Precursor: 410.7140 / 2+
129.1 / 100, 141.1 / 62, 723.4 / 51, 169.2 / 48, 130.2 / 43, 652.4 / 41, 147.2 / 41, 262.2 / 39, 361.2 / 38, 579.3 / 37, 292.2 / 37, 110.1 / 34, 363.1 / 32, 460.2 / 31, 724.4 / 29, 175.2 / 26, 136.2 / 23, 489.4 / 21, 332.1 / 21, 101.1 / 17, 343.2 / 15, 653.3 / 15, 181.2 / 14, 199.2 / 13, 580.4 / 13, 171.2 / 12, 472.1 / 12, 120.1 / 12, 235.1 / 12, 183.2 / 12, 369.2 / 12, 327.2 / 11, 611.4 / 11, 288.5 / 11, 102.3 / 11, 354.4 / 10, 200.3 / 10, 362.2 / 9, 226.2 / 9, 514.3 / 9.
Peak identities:
147.2 → y1 +K
262.2 → y2 +D
361.2 → y3 +V
489.4 → y4 +Q
652.4 → y5 +Y
723.4 → y6 +A
169.2 → b2 +PA
332.1 → b3 +Y
460.2 → b4 +Q
129.1 → y1-H2O
343.2 → y3-H2O
141.1 → a2
136.2 → immonium Y
653.3 → y5 isotope
724.4 → y6 isotope
Suggested sequence: PAYQVDK
Chance of being right: 99%
Molecular formula: C37H57N9O12; Calculated mass: 819.4127 Da; Mass error: +0.9 ppm; Intensity explained: 57%; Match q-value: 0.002; Peptide ends: one end was not made by the enzyme

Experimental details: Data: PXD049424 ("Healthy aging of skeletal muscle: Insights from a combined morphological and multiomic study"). Material from Homo sapiens was analysed. The sample: material: skeletal muscle biopsy; clinical group: healthy (no neuromuscular disorder); extract: whole tissue protein lysate, tryptic digest. The digest was prepared with trypsin. Measured on Orbitrap Fusion Lumos (HCD). Low-resolution MS/MS; allow 0.5 m/z on fragment masses.